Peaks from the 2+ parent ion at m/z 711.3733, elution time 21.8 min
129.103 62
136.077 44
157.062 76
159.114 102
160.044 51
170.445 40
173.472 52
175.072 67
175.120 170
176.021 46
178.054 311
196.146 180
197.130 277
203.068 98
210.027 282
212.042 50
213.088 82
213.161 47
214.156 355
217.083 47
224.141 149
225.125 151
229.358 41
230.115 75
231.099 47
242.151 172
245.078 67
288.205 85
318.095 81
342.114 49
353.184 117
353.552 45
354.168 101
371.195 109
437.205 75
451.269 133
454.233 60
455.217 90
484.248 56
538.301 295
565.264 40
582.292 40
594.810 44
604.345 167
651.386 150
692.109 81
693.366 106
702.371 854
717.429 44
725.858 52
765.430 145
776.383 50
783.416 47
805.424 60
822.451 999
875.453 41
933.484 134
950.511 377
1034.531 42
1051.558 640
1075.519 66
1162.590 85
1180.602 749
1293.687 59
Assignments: 136.077 Imm-Y, 175.120 y1, 213.088 internal-ET-H2O, 214.156 a2, 224.141 b2-H2O, 225.125 b2-NH3, 230.115 internal-TQ, 231.099 internal-ET, 242.151 b2, 288.205 y2, 353.184 b3-H2O, 354.168 b3-NH3, 371.195 b3, 451.269 y3, 454.233 b4-H2O, 455.217 b4-NH3, 538.301 y4, 582.292 b5-H2O, 651.386 y5, 702.371 p-H2O 2+, 765.430 y6, 805.424 y7-NH3, 822.451 y7, 933.484 y8-NH3, 950.511 y8, 1034.531 y9-NH3, 1051.558 y9, 1162.590 y10-H2O, 1180.602 y10, 1293.687 y11
Call: QLETQGNLSYLR (prob. 99%)
Modified residues: none
Formula: C61H100N18O21
Mass error: +0.7 ppm
Share of listed intensity explained: 69%
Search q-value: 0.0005
Protein: Trigger factor (tig, Q1PW16)
Precursor neutral mass: 1420.732 Da
Stretches of unproven order: none

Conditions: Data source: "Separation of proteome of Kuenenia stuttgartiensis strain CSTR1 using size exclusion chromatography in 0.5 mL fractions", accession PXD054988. Species of origin: Candidatus Kuenenia stuttgartensis. Sample details: run type: fraction series; strain: CSTR1; material: cell extract; extract: size exclusion fraction F17 (0.5 mL); fraction: F17. Enzyme used for proteolysis: trypsin. Data were collected with HCD fragmentation on Orbitrap Fusion.